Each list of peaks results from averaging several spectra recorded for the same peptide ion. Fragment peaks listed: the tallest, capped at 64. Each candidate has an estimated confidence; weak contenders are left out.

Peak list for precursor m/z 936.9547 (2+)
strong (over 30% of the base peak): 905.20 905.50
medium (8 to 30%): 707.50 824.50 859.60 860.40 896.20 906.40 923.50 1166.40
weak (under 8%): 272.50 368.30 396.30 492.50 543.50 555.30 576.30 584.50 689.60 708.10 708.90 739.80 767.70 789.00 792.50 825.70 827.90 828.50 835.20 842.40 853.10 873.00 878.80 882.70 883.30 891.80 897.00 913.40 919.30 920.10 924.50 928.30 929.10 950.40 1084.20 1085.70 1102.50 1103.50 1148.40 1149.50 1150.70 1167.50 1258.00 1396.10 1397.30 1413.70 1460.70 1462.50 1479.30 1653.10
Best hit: GPAAVPVDQDAGM[Oxidation]GYRPR, good
Mods: oxidation on M13
Calculated mass: 1871.8948 Da
Share of listed intensity explained: 41%
Bond coverage: 4 of 17
From protein: ATP-dependent RNA helicase ded1 (ded1, O13370)
Position in protein: 235-252
Taxon: Schizosaccharomyces pombe
Identified fragments:
y8: 923.50
y10: 1166.40
y15^2+: 824.50
b5: 396.30
b8: 707.50
b10: 950.40
y8-H2O: 905.20
y10-H2O: 1148.40
y10-NH3: 1149.50
a5: 368.30
y8 isotope: 924.50
y10-NH3 isotope: 1150.70
y10 isotope: 1167.50

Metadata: Taxonomy: Schizosaccharomyces pombe. Ions fragmented via CID. Fragment m/z values are accurate only to about 0.5.